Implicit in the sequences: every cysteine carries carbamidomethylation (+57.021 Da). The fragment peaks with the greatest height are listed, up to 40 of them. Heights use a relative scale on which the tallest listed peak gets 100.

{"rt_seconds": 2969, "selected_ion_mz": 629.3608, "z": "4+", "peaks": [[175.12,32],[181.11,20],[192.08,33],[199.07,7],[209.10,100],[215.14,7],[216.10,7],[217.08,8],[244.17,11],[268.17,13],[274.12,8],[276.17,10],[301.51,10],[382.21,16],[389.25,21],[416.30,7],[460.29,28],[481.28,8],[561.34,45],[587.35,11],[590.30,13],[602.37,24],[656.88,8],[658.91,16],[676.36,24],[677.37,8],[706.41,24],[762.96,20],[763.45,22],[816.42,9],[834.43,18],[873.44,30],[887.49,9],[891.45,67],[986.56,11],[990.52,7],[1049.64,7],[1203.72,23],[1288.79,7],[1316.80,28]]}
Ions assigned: 175.12 y1 +R, 276.17 y2 +T, 389.25 y3 +L, 460.29 y4 +A, 561.34 y5 +T, 676.36 y6 +D, 834.43 y8 +GT, 891.45 y9 +G, 990.52 y10 +V, 209.10 b2 +AH, 590.30 b6, 656.88 b13++, 706.41 b14++ +V, 762.96 b15++ +L, 816.42 y8-H2O, 873.44 y9-H2O, 677.37 y14-NH3++, 181.11 a2, 199.07 int(TD-H2O), 215.14 int(LT), 216.10 int(GGT), 217.08 int(TD), 268.17 int(PGL), 382.21 int(PGLN), 481.28 int(PGLNV), 763.45 b15++ M+1
Peptide: AHPGLNVTVVRPAVLVGGTDTALTR
Confidence: 99%
PTMs: none
Bond coverage: 13 of 24
Residues whose order the peaks leave open: A1-H2, P3-N6, V7-A13, G18-T19

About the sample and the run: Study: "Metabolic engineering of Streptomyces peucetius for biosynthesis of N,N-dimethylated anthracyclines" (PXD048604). The sample analysed here came from Streptomyces peucetius subsp. caesius. Cleavage enzyme: trypsin. Recorded with HCD fragmentation (instrument: Q Exactive HF).